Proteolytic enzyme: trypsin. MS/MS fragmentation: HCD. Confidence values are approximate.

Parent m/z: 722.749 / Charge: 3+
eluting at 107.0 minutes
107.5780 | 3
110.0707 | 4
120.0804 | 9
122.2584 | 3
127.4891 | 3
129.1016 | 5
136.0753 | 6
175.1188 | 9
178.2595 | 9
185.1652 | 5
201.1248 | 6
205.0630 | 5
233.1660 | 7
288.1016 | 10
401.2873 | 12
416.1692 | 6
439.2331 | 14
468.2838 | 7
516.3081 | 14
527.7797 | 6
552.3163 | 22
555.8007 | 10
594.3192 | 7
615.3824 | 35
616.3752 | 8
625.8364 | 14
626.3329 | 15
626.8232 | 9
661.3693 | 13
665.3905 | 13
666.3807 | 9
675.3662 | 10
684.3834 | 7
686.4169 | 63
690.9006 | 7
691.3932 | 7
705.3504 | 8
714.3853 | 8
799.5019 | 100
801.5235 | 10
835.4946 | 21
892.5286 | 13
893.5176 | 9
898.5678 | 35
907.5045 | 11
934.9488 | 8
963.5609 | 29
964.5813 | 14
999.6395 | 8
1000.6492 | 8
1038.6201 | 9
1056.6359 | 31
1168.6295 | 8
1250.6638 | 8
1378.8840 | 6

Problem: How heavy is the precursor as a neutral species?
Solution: Multiplying (m/z − 1.00728) by 3 gives a neutral mass of 2165.225 Da.

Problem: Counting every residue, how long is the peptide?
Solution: 21 residues in total.

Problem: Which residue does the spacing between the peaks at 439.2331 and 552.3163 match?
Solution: A residue mass of 113.0841, that of leucine or isoleucine (L/I), matches the observed gap of 113.0832.

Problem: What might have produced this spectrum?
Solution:
* STIHILGLGAM(+15.99)GTVLAVDLLR, 99%

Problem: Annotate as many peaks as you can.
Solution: imm. H 110.0707, y1 175.1188, internal TV 201.1248, internal M(+15.99)G 205.0630, y3 401.2873, b4 439.2331, y4 516.3081, b5 552.3163, b11²⁺ 555.8007, y5 615.3824, b13-H2O²⁺ 625.8364, b13-H2O²⁺ 13C 626.3329, b6 665.3905, y13²⁺ 666.3807, b14-H2O²⁺ 675.3662, b14²⁺ 684.3834, y6 686.4169, y7 799.5019, b8 835.4946, b9 892.5286, y8 898.5678, b10 963.5609, y9 999.6395, y9 13C 1000.6492, y10-H2O 1038.6201, y10 1056.6359, b13-H2O 1250.6638

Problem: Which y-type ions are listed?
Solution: y1, y3, y4, y5, y6, y7, y8, y9, y10 and y13.

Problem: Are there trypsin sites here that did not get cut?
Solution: No missed cleavages.

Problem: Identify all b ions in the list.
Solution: b4, b5, b6, b8, b9, b10, b11 and b14.